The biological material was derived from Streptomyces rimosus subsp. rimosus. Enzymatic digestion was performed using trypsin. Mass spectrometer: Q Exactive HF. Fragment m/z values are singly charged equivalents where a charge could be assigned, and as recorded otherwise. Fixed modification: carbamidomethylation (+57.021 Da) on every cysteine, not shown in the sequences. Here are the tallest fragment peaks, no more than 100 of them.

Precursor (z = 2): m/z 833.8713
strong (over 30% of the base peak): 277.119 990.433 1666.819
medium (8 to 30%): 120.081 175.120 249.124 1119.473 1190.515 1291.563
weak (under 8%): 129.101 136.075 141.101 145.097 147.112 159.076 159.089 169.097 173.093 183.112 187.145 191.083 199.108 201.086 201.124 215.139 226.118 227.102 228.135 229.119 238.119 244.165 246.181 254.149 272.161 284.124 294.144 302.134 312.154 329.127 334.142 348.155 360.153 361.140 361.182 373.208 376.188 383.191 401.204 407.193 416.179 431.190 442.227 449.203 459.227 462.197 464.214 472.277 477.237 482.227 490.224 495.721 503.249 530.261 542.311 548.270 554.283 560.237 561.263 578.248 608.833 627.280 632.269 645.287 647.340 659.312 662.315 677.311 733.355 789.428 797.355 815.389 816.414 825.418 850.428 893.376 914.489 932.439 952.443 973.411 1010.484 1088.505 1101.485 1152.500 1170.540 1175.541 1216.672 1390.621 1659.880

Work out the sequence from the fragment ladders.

Neutral precursor mass: 1665.728 Da, from m/z 833.8713 at charge 2+.

y series (read from the C-terminus; start 19.018, water plus a proton):
y1 175.120: +156.102 = R
y ion 361.182: +186.062 = tentatively W, or A + D, or E + G, order unknown
y ion 490.224: +129.042 = E
y ion 561.263: +71.039 = A
y ion 662.315: +101.052 = T
y ion 733.355: +71.040 = A
y ion 893.376: +160.021 = C(+57.02)
y ion 990.433: +97.057 = P
y ion 1119.473: +129.040 = E
y ion 1190.515: +71.042 = A
y ion 1291.563: +101.048 = T
y ion 1390.621: +99.058 = V
Intact peptide (MH+) less the final y ion: 276.11 = tentatively E + F, order unknown

Reading from the N-terminal end, the b series starts at a proton (1.007):
b2 277.119: +276.112 = tentatively E + F, order unknown
b3 376.188: +99.069 = V
b4 477.237: +101.049 = T
b5 548.270: +71.033 = A
b6 677.311: +129.041 = E

Result: [276.112]VTAEPCATAE[186.062]R, incomplete where a mass is shown.

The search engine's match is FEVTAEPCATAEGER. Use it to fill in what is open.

276.112: FE, 276.111 by calculation
186.062: GE, 186.064 by calculation
Calculated mass 1665.730 Da; observed 1665.728 Da.

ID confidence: very high
Fragment annotation:
  120.08 imm. F
  145.10 internal TA-CO
  173.09 internal TA
  175.12 y1
  183.11 internal VT-H2O
  199.11 internal EP-CO
  201.09 internal AE
  201.12 internal VT
  227.10 internal EP
  229.12 internal EV
  249.12 a2
  254.15 internal VTA-H2O
  272.16 internal VTA
  277.12 b2
  284.12 internal TAE-H2O
  302.13 internal TAE
  329.13 internal PCA
  361.18 y3
  376.19 b3
  401.20 internal EVTA
  459.23 b4-H2O
  477.24 b4
  490.22 y4
  495.72 y9^2
  530.26 b5-H2O
  548.27 b5
  560.24 y10^2
  561.26 y5
  645.29 y6-NH3
  659.31 b6-H2O
  662.32 y6
  677.31 b6
  733.36 y7
  893.38 y8
  973.41 y9-NH3
  990.43 y9
  1119.47 y10
  1190.52 y11
  1291.56 y12
  1390.62 y13